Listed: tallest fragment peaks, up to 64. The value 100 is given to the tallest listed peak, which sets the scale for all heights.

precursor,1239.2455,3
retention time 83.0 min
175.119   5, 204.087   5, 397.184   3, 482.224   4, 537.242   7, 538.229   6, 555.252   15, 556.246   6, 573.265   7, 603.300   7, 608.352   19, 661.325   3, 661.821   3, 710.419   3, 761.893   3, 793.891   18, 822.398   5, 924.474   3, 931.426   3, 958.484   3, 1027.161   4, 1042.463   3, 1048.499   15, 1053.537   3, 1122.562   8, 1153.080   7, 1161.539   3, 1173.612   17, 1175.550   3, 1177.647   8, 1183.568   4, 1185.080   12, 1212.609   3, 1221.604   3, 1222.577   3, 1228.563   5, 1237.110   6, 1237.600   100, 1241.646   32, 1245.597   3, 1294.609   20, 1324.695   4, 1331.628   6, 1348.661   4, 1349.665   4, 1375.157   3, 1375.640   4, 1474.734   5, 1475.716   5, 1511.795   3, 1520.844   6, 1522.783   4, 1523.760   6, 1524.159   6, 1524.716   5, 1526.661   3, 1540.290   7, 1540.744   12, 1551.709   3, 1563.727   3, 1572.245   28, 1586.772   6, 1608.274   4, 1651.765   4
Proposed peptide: AGQGTSAPPEASPTAAPESSTSFPPAPTSGM[Oxidation]SHPPPAAR, 90%
Mods: oxidation on M31 | Calculated monoisotopic mass: 3714.7220 Da | Explained intensity: 30% | Bonds covered: 10 of 38 | Protein match: UV excision repair protein RAD23 homolog A (RAD23A, P54725) | Residues: 81-119 | Order not fixed by the main ion series: A1-A7, P8-A11, P13-A16, P17-E18, S19-F23, P24-A26, P27-H33, P36-A38
Annotated peaks: 175.119 y1, 397.184 b5-H2O, 482.224 internal-PPEAS, 555.252 b7-H2O, 556.246 b7-NH3, 573.265 b7, 608.352 y6, 661.325 y13++, 761.893 y16-CH4SO++, 793.891 y16++, 1048.499 y21++, 1161.539 y23++, 1331.628 y27++, 1375.157 y28++, 1375.640 y14-NH3, 1522.783 y16-CH4SO, 1563.727 y32-NH3++, 1572.245 y32++, 1586.772 y16, 1651.765 b35++

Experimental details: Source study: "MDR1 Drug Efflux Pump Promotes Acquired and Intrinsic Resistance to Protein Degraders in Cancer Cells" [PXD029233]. Species sampled: Homo sapiens. Conditions of this sample: strain: SUM159; material: cancer cells; resistance: MZ1-resistant; extract: total proteome. Protein digestion was performed with trypsin. Dissociation method: HCD.